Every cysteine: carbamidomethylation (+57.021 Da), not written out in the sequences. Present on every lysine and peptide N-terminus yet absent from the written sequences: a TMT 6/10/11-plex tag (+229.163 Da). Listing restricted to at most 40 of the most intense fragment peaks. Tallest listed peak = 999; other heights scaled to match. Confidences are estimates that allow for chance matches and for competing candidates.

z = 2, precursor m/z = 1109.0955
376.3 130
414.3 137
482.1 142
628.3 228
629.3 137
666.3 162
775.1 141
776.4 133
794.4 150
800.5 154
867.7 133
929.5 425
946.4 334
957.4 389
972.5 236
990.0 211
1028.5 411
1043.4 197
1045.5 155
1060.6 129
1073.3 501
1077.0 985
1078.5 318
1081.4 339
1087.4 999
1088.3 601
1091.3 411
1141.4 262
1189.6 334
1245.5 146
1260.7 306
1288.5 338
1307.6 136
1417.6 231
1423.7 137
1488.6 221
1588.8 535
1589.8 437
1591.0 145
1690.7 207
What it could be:
1. LALTTAEFLAYQ(+0.98)CEK 55%
2. other 45%
Measured neutral mass: 2216.176 Da
What each peak is: 376.3 -> y1 | 414.3 -> b2 | 628.3 -> b4 | 794.4 -> y4 | 800.5 -> b6 | 929.5 -> b7 | 957.4 -> y5 | 1028.5 -> y6 | 1141.4 -> y7 | 1189.6 -> b9 | 1260.7 -> b10 | 1288.5 -> y8 | 1417.6 -> y9 | 1423.7 -> b11 | 1488.6 -> y10 | 1690.7 -> y12

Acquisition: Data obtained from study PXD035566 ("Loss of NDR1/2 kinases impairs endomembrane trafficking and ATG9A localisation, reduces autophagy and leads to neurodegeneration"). The sample is from Mus musculus. The digesting enzyme was trypsin. Recorded with CID fragmentation (instrument: Orbitrap Eclipse). MS2 resolution: low (0.5 m/z tolerance).